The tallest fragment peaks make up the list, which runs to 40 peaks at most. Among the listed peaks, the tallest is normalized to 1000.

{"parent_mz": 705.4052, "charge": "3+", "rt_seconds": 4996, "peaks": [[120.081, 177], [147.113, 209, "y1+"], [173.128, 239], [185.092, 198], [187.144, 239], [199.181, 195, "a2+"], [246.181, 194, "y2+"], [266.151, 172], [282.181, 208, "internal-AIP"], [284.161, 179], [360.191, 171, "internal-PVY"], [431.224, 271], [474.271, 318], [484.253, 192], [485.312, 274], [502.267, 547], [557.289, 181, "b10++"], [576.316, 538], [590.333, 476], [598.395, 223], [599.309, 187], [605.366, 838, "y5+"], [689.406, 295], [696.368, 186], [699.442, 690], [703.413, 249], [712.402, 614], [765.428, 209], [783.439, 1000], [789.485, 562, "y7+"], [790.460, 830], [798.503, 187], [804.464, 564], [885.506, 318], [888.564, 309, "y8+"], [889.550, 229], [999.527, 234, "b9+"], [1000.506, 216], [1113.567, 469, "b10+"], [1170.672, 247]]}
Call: LLSYHVSAQNLVAIPVYVK - good
Theoretical neutral mass: 2113.1936 Da | Precursor mass error: +0.1 ppm | Cleavages seen: 7 of 18 | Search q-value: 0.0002 | Source protein: AP-3 complex subunit mu-2 (Ap3m2, P53678) | Precursor neutral mass: 2113.194 Da

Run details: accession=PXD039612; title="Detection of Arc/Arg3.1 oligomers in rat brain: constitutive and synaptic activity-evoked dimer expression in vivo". The biological source of the sample is Rattus norvegicus. The protease used was trypsin. The peptide ions were fragmented by HCD; the mass spectrometer was Orbitrap Exploris 480.